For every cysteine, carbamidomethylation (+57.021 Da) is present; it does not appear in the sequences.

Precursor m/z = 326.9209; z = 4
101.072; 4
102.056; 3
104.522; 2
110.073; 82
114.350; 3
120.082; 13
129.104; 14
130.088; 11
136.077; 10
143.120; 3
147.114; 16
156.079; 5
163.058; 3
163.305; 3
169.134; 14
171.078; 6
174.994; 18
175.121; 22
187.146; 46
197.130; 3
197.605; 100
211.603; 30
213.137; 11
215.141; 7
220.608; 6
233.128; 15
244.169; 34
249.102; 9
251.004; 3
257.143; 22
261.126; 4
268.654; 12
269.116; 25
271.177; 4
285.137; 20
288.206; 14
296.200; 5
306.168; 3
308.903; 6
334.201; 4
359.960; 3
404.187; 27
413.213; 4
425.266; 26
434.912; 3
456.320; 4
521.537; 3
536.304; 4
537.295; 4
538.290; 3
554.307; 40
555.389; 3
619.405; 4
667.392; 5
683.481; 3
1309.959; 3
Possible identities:
- HFHN[+0.9840]TLEHLR, 0.99
Mass error: +9.4 ppm
Bonds covered: 8 of 9
Taxon: Homo sapiens
Residues whose order the peaks leave open: H1-F2
Peak identities:
102.06	imm(E)
110.07	imm(H)
120.08	imm(F)
175.12	y1
187.15	internal TL-CO
197.13	internal TL-H2O
211.60	b3^2
213.14	y3^2
215.14	internal TL
257.14	a2
268.65	y4-H2O^2
269.12	b4^2
271.18	y2-NH3
285.14	b2
288.21	y2
334.20	y5^2
404.19	b3-H2O
425.27	y3
536.30	y4-H2O
554.31	y4
667.39	y5

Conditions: Organism of origin: Homo sapiens. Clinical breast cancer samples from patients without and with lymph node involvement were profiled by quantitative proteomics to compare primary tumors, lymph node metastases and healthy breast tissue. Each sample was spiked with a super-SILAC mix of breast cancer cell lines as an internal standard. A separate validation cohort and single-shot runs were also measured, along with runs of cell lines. Sample details: material: cell line. Protein digestion was performed with trypsin. Precursor fragmentation: HCD.